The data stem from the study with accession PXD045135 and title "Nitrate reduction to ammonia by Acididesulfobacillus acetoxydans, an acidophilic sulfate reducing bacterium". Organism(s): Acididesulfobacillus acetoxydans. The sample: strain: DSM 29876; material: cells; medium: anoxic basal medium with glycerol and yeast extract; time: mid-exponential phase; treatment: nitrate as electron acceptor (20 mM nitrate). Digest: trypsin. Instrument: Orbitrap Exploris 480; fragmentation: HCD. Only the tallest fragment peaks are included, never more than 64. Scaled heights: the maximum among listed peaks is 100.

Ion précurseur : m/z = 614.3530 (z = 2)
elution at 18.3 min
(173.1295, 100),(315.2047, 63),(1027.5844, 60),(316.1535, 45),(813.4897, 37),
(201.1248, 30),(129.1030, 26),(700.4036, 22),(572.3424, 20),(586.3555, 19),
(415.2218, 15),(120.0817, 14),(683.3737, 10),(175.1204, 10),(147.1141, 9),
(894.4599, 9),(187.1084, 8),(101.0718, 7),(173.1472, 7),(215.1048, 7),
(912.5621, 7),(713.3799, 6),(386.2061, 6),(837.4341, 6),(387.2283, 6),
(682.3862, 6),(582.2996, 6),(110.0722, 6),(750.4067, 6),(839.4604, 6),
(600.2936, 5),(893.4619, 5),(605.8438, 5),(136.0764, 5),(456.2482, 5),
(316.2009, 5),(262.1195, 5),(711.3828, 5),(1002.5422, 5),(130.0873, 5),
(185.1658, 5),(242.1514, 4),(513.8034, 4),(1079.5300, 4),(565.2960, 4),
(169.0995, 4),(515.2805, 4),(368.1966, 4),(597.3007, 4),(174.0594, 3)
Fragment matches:
y1	147.1141
y3	315.2047
y6	572.3424
y7	700.4036
y8	813.4897
y9	912.5621
y10	1027.5844
b2	201.1248
b3	316.1535
b4	415.2218
y1-18	129.1030
y1-17	130.0873
y7-17	683.3737
a2	173.1295
a4	387.2283
prec-17(2+)	605.8438
int PA	169.0995
int VD-28	187.1084
int VD	215.1048
int IQ	242.1514
int IQSG	386.2061
int DVIQ	456.2482
imm. Q	101.0718
Top candidate: TVDVIQSGIPAK
Certainty: 99%
Molecular formula: C54H94N14O18
Intensity explained: 75%
From protein: UPF0750 membrane protein YpjC (DEACI_2473, A0A8S0WPB3)
Residues: 189-200
Species: Acididesulfobacillus acetoxydans
Neutral mass: 1226.691 Da